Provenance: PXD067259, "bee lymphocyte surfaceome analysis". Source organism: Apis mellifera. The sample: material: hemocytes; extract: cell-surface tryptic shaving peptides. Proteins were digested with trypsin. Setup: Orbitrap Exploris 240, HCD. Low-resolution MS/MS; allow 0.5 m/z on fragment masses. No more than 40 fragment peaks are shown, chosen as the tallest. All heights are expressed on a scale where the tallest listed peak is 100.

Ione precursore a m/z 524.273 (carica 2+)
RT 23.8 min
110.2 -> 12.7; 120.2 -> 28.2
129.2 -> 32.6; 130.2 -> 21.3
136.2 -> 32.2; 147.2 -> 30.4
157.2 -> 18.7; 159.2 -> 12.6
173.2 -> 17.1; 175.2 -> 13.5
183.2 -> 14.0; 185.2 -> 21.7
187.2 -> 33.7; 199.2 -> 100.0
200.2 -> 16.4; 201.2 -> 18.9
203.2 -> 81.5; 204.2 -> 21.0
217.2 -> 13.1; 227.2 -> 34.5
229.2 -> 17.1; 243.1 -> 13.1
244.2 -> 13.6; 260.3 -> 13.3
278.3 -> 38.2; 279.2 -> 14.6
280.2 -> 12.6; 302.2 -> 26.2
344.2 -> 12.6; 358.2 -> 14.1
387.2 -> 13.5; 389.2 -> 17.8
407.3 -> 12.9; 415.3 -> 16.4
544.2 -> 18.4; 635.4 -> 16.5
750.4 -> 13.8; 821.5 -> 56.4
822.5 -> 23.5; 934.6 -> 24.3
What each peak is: y1+ 147.2, y2+ 278.3, y3+ 407.3, y5+ 635.4, y6+ 750.4, y7+ 821.5, y8+ 934.6, b2+ 227.2, y1-H2O+ 129.2, y2-H2O+ 260.3, y3-H2O+ 389.2, a2+ 199.2, y7+ isotope 822.5
Call: ILADDLEMK [0.99]
Molecular formula: C45H78N10O16S
Monoisotopic mass: 1046.5318 Da
Neutral mass: 1046.531 Da